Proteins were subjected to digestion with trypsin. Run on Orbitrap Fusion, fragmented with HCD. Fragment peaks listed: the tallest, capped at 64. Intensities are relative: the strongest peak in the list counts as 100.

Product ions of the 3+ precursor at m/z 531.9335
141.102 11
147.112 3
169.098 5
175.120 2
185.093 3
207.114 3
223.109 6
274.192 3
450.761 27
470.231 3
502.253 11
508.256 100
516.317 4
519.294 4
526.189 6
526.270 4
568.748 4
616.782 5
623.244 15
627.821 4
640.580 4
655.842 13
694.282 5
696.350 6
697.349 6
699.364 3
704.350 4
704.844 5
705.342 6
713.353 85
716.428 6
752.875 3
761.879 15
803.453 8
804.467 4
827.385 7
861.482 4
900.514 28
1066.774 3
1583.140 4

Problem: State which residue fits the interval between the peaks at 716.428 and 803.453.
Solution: Measured gap 87.025 versus residue mass 87.032: a match to serine (S).

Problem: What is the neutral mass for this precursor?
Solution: It is 1592.779 Da, since (m/z − 1.00728) × 3 gives that value.

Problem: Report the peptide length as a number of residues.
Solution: The peptide has 15 residues.

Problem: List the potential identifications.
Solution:
1) APDGSEHPSSLELVR: 99%

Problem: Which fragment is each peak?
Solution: a2 at 141.102 | b2 at 169.098 | y1 at 175.120 | internal PS at 185.093 | y2 at 274.192 | y8^2 at 450.761 | y14^3 at 508.256 | y4 at 516.317 | y9^2 at 519.294 | internal PDGSEH at 623.244 | y12^2 at 655.842 | b7 at 694.282 | y13-18^2 at 704.350 | y13-17^2 at 704.844 | y13-17^2 isotope at 705.342 | y13^2 at 713.353 | y6 at 716.428 | y14-18^2 at 752.875 | y14^2 at 761.879 | y7 at 803.453 | y8 at 900.514